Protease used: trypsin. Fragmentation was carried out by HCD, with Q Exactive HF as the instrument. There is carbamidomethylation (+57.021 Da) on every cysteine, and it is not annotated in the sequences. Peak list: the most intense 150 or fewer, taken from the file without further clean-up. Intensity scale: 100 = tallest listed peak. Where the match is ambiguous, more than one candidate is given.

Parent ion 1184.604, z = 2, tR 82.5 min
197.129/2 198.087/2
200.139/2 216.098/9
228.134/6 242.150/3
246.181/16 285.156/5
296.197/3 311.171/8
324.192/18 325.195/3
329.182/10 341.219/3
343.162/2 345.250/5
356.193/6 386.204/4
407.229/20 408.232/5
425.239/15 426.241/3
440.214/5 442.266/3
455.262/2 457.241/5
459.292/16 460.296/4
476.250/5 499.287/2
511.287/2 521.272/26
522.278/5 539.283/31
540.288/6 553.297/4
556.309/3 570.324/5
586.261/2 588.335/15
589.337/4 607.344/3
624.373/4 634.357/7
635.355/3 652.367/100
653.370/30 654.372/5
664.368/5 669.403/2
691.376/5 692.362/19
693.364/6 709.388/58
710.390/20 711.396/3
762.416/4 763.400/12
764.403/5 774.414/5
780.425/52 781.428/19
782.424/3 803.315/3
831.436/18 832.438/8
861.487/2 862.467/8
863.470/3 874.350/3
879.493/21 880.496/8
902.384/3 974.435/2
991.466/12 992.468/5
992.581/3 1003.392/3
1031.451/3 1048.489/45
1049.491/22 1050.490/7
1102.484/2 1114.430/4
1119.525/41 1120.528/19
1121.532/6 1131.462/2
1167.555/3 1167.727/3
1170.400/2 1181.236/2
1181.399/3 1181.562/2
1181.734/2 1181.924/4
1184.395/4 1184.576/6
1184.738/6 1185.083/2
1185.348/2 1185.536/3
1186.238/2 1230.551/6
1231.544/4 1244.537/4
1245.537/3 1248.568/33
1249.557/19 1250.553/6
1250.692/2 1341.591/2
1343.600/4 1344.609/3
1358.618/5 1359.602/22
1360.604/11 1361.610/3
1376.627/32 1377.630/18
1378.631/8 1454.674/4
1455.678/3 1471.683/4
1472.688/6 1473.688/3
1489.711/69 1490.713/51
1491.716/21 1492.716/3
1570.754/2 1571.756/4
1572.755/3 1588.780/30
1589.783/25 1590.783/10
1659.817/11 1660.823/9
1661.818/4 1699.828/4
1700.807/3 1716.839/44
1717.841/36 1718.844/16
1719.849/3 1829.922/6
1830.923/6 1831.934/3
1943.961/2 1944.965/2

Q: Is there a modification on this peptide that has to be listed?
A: Yes (cyclisation to pyroglutamate on the N-terminus).

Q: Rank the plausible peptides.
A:
#1 (-17.03)-QVLTNLGAVLQEAGCGWENVVK: near certain

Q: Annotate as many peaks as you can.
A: y2 at 246.18 | y3 at 345.25 | y4 at 459.29 | y5 at 588.34 | y6 at 774.41 | y7 at 831.44 | y8 at 991.47 | y9 at 1048.49 | y10 at 1119.53 | y11 at 1248.57 | y12 at 1376.63 | y13 at 1489.71 | y14 at 1588.78 | y15 at 1659.82 | y16 at 1716.84 | y17 at 1829.92 | y18 at 1943.96 | b3 at 324.19 | b4 at 425.24 | b5 at 539.28 | b6 at 652.37 | b7 at 709.39 | b8 at 780.43 | b9 at 879.49 | b10 at 992.58 | y4-NH3 at 442.27 | y5-H2O at 570.32 | y8-NH3 at 974.44 | y11-H2O at 1230.55 | y12-H2O at 1358.62 | y12-NH3 at 1359.60 | y13-NH3 at 1472.69 | y14-NH3 at 1571.76 | b4-H2O at 407.23 | b5-H2O at 521.27 | b6-H2O at 634.36 | b7-H2O at 691.38 | b7-NH3 at 692.36 | b8-H2O at 762.42 | b8-NH3 at 763.40 | b9-H2O at 861.49 | b9-NH3 at 862.47 | a3 at 296.20 | a5 at 511.29 | a6 at 624.37 | int(TN-H2O) at 198.09 | int(NL-CO) at 200.14 | int(TN) at 216.10 | int(NL) at 228.13 | int(LQ) at 242.15 | int(NLG) at 285.16 | int(LTN-H2O) at 311.17 | int(LTN) at 329.18 | int(VLQ) at 341.22 | int(ENV) at 343.16 | int(NLGA) at 356.19 | int(TNLG) at 386.20 | b3 M+1 at 325.20 | b4-H2O M+1 at 408.23 | b4 M+1 at 426.24 | y4 M+1 at 460.30 | b5-H2O M+1 at 522.28 | b5 M+1 at 540.29 | y5 M+1 at 589.34 | b6-H2O M+1 at 635.36 | b6 M+1 at 653.37 | b6 M+2 at 654.37 | b7-NH3 M+1 at 693.36 | b7 M+1 at 710.39 | b7 M+2 at 711.40 | b8-NH3 M+1 at 764.40 | b8 M+1 at 781.43 | y7 M+1 at 832.44 | b9-NH3 M+1 at 863.47 | b9 M+1 at 880.50 | y8 M+1 at 992.47 | y9 M+1 at 1049.49 | y9 M+2 at 1050.49 | y10 M+1 at 1120.53 | y10 M+2 at 1121.53 | y11-H2O M+1 at 1231.54 | y12-NH3 M+1 at 1360.60 | y12-NH3 M+2 at 1361.61 | y12 M+1 at 1377.63 | y12 M+2 at 1378.63 | y13-NH3 M+1 at 1473.69 | y13 M+1 at 1490.71 | y13 M+2 at 1491.72 | y13 M+3 at 1492.72 | y14-NH3 M+1 at 1572.76 | y14 M+1 at 1589.78 | y14 M+2 at 1590.78 | y15 M+1 at 1660.82 | y15 M+2 at 1661.82 | y16 M+1 at 1717.84 | y16 M+2 at 1718.84 | y16 M+3 at 1719.85 | y17 M+1 at 1830.92 | y17 M+2 at 1831.93 | y18 M+1 at 1944.97

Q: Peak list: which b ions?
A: b3, b4, b5, b6, b7, b8, b9 and b10.

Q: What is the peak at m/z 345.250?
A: m/z 345.250 is y3: the last 3 residues (VVK), charge 1+.

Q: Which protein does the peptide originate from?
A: RutC family protein slr0709 (slr0709, P52761), residues 55 to 76.

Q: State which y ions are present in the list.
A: y2, y3, y4, y5, y6, y7, y8, y9, y10, y11, y12, y13, y14, y15, y16, y17 and y18.